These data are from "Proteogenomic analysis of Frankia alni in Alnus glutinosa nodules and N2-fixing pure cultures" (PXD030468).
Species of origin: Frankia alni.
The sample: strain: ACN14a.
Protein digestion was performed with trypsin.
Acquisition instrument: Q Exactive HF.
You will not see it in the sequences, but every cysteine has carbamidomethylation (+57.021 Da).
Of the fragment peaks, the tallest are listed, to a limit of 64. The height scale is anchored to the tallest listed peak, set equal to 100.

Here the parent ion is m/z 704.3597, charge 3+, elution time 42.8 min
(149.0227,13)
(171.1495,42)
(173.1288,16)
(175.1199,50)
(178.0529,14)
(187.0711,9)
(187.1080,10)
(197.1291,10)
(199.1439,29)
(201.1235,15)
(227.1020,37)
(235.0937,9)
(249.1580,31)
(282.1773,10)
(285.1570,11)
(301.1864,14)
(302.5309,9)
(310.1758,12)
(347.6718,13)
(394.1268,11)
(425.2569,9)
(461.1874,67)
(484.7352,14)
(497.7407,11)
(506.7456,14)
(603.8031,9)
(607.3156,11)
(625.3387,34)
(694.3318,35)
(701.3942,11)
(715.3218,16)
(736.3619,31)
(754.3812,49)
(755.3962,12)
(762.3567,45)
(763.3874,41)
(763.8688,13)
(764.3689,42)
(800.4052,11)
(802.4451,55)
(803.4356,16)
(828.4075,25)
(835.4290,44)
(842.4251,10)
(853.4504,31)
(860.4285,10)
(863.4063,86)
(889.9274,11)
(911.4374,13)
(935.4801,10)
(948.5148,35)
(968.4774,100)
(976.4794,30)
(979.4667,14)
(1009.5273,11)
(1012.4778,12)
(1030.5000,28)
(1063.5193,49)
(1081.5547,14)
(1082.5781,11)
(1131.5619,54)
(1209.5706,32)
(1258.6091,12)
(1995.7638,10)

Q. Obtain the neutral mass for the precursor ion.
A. M = (m/z − 1.00728) × 3 = 2110.057 Da.

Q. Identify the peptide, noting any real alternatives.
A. {"GMRPDGTLTTIDVEAEHLR": "99%"}

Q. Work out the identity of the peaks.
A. 175.1199 = y1 | 425.2569 = y3 | 625.3387 = y5 | 754.3812 = y6 | 853.4504 = y7 | 968.4774 = y8 | 484.7352 = y8^2+ | 1081.5547 = y9 | 835.4290 = y15^2+ | 715.3218 = b7 | 828.4075 = b8 | 1030.5000 = b10 | 1258.6091 = b12 | 736.3619 = y6-H2O | 911.4374 = b9-H2O | 1012.4778 = b10-H2O | 506.7456 = b10-H2O^2+ | 800.4052 = a8

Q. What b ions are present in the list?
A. b7, b8, b10 and b12.

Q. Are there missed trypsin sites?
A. There are none.